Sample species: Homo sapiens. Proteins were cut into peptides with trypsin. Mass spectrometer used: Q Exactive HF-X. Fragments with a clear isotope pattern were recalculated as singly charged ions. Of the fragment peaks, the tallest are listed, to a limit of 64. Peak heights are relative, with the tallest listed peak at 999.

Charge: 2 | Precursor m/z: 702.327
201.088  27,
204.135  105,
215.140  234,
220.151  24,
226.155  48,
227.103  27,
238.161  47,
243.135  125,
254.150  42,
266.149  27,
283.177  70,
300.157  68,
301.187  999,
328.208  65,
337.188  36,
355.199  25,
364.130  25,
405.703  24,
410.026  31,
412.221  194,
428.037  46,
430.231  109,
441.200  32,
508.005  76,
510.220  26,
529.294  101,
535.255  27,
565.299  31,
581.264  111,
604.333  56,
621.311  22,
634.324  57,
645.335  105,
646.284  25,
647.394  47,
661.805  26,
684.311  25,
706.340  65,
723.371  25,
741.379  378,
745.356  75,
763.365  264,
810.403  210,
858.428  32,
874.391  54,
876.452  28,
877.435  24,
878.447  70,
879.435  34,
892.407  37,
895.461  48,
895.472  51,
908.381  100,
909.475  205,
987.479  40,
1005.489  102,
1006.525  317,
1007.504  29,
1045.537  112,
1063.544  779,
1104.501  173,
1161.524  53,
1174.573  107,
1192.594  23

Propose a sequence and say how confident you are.
LEGPVS[Phospho]PDVEPGK
Reliability: 99%
Runners-up: none

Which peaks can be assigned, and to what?
204.135: y2 | 215.140: a2 | 227.103: internal-EP | 243.135: b2 | 254.150: internal-GPV | 283.177: y3-H2O | 300.157: b3 | 301.187: y3 | 364.130: internal-PVS[Phospho] | 405.703: y8-H3PO4²⁺ | 412.221: y4-H2O | 430.231: y4 | 441.200: internal-PDVE | 565.299: b6-H3PO4 | 581.264: y11²⁺ | 723.371: y7-H2O | 741.379: y7 | 810.403: y8-H3PO4 | 876.452: b9-H3PO4 | 908.381: y8 | 909.475: y9-H3PO4 | 1005.489: b10-H3PO4 | 1006.525: y10-H3PO4 | 1063.544: y11-H3PO4 | 1104.501: y10 | 1161.524: y11 | 1192.594: y12-H3PO4

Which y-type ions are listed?
y2, y3, y4, y7, y8, y10 and y11.

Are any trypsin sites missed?
None were missed.